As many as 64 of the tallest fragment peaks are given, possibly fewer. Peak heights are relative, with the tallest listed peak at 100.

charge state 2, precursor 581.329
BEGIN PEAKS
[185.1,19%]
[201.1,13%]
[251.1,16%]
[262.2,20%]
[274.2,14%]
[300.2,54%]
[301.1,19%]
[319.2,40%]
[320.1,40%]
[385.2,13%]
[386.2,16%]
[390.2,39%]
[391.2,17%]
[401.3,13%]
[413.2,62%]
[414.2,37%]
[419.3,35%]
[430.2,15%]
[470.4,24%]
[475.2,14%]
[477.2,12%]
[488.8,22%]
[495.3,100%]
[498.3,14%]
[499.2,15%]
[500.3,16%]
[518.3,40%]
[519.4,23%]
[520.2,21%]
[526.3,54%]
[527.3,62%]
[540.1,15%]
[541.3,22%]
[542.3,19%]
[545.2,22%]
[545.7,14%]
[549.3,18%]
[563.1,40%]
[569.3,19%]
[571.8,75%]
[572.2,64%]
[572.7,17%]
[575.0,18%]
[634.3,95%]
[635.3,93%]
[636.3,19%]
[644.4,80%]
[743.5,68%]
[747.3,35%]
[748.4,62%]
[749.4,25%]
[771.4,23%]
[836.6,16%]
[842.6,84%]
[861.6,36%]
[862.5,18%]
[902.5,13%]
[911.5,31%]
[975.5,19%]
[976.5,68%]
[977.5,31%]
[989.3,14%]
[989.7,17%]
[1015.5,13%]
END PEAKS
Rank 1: TAM(ox)VVVDGIIK (99%)
Formula: C51H92N12O16S; Calculated monoisotopic mass: 1160.6475 Da; Matched intensity: 30%; Cleavages seen: 8 of 10; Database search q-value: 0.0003; Organism: Prymnesium parvum; Residues the ladder does not order: T1-A2, G8-I9
Peak labels:
320.1 → b3
419.3 → b4
430.2 → y4
495.3 → y9++
500.3 → b5-H2O
518.3 → b5
545.2 → y5
572.2 → p-H2O++
644.4 → y6
743.5 → y7
771.4 → b8-H2O
842.6 → y8
902.5 → b9
989.7 → y9
1015.5 → b10

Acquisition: Sample organism: Prymnesium parvum. Experimental condition: strain: 12B1; material: lyophilized cell pellet; extract: tryptic peptides (urea/SDS lysate). Proteins were digested with trypsin. Fragment spectra were generated by CID and measured on Orbitrap Fusion. Fragments were measured at unit resolution, so match them within 0.5 m/z.